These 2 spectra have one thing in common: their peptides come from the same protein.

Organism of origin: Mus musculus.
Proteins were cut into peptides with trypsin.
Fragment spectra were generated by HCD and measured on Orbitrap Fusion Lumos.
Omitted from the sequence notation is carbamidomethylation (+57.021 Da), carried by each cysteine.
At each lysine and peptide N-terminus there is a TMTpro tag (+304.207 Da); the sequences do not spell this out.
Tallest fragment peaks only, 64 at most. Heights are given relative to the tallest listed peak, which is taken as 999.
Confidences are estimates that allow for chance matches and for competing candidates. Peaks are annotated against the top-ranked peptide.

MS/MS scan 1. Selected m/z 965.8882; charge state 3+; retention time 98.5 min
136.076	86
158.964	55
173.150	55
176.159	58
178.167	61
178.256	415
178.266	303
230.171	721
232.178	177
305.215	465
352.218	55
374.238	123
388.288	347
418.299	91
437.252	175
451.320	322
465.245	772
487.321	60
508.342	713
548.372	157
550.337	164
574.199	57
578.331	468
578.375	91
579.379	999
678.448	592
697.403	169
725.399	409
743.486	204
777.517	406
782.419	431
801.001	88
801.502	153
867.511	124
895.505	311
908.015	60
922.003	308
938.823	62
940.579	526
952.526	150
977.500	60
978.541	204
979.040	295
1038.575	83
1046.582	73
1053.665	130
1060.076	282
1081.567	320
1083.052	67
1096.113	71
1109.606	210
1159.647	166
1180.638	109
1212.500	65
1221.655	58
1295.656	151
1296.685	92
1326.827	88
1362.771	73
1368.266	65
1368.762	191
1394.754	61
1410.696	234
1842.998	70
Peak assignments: immonium Y (136.08), cleaved tag (305.22), a1 (437.25), y1 (451.32), b1 (465.25), y2 (508.34), a2 (550.34), b2 (578.33), y3 (579.38), y4 (678.45), a3 (697.40), b3 (725.40), y8^2 (743.49), y5 (777.52), b4 (782.42), y9^2 (801.00), y9^2 M+1 (801.50), a5 (867.51), b5 (895.51), b11^2 (922.00), y6 (940.58), b6 (952.53), b12^2 (978.54), b12^2 M+1 (979.04), y7 (1053.67), b13^2 (1060.08), b7 (1081.57), b14^2 (1109.61), b8 (1180.64), b9 (1295.66), b10 (1410.70), b11 (1843.00)
Putative IDs:
  CLFGLGEVDDKIYVVAGK - 0.99

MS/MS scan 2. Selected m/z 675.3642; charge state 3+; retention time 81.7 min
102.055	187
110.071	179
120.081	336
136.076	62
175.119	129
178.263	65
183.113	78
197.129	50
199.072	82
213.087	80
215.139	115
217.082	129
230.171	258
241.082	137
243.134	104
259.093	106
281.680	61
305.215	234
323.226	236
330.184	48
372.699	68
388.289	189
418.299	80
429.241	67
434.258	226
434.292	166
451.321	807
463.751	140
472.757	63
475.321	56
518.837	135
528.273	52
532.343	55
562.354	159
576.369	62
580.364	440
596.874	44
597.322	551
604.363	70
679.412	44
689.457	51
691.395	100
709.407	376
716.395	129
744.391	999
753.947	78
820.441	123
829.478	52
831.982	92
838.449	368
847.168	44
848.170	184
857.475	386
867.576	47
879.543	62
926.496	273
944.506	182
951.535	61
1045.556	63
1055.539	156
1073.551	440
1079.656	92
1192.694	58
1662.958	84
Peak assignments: immonium E (102.06), immonium F (120.08), immonium Y (136.08), int(SE-18) (199.07), int(EI-28) (215.14), int(SE) (217.08), int(EE-18) (241.08), int(EI) (243.13), int(EE) (259.09), y2-18^2 (281.68), cleaved tag (305.22), b1 (434.26), y1-17 (434.29), y1 (451.32), y2-18 (562.35), y2 (580.36), b2 (597.32), y3-18 (691.40), y3 (709.41), a3 (716.40), b3 (744.39), y4-18 (820.44), a4 (829.48), y4 (838.45), b4 (857.48), b5-18 (926.50), b5 (944.51), y5 (951.54), a6 (1045.56), b6-18 (1055.54), b6 (1073.55)
Putative IDs:
  EYFLSEIEEEK - 0.99

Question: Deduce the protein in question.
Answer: Kelch-like protein 41 (Klhl41, A2AUC9).

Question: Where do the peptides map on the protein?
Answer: EYFLSEIEEEK (60-70), CLFGLGEVDDKIYVVAGK (389-406).

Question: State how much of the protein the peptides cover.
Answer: Sequence coverage is 5% (29 of 606 residues).